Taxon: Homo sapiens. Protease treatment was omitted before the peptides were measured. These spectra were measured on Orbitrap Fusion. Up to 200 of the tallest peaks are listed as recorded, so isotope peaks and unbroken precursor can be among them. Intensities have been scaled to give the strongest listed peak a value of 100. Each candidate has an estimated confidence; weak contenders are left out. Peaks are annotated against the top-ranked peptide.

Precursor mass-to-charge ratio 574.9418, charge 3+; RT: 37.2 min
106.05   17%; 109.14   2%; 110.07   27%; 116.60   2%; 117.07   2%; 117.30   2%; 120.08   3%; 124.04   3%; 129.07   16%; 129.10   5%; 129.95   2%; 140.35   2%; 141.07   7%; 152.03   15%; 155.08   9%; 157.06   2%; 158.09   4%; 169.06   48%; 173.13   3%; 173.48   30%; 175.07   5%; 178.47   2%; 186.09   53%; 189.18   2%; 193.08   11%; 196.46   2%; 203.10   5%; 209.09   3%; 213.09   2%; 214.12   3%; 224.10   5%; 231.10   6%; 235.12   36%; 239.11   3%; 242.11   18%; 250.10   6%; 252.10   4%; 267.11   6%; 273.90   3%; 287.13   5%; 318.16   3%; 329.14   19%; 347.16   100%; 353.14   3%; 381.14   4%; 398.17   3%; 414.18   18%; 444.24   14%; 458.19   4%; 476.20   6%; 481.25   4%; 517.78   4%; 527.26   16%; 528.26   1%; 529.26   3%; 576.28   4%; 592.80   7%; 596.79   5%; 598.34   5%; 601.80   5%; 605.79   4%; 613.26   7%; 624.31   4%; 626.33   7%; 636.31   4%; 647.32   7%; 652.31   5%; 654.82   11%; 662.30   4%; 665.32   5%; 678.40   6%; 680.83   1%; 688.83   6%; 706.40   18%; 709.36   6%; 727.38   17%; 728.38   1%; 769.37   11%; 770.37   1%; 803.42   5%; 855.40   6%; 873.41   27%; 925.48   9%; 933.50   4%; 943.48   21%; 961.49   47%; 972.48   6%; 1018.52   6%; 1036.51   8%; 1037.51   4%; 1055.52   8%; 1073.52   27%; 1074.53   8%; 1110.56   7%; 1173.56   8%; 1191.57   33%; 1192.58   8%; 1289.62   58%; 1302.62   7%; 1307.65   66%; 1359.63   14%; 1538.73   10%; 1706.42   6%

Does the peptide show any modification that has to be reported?
No, none.

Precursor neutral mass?
Neutral mass = 3 × (m/z − 1.00728) = 1721.804 Da.

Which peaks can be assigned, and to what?
m/z 106.05: y1 +S
m/z 193.08: y2 +S
m/z 250.10: y3 +G
m/z 347.16: y4 +P
m/z 476.20: y5 +E
m/z 613.26: y6 +H
m/z 873.41: y8 +LF
m/z 972.48: y9 +V
m/z 1073.52: y10 +T
m/z 605.79: y11(2+) +H
m/z 1307.65: y12 +P
m/z 769.37: y14(2+) +TE
m/z 186.09: b2 +GQ
m/z 287.13: b3 +T
m/z 1110.56: b10
m/z 624.31: b11(2+) +H
m/z 688.83: b12(2+) +E
m/z 175.07: y2-H2O
m/z 329.14: y4-H2O
m/z 458.19: y5-H2O
m/z 855.40: y8-H2O
m/z 1055.52: y10-H2O
m/z 596.79: y11-H2O(2+)
m/z 1289.62: y12-H2O
m/z 169.06: b2-NH3
m/z 398.17: b4-H2O
m/z 1359.63: b12-NH3
m/z 158.09: a2
m/z 155.08: PG internal
m/z 203.10: TE-CO internal
m/z 213.09: TE-H2O internal
m/z 224.10: PGS-H2O internal
m/z 231.10: TE internal
m/z 235.12: PH internal
m/z 239.11: HT internal
m/z 242.11: PGS internal
m/z 267.11: HE internal
m/z 414.18: FHE internal
m/z 527.26: LFHE internal
m/z 110.07: Imm-H
m/z 120.08: Imm-F
m/z 528.26: LFHE internal isotope
m/z 1074.53: y10 isotope

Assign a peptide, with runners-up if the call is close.
  GQTEPHTVLFHEPGSS (almost certain)

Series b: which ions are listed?
b2, b3, b10, b11 and b12.

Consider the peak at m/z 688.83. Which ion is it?
m/z 688.83 is identified as b12(2+), representing the first 12 residues (GQTEPHTVLFHE), charge 2+.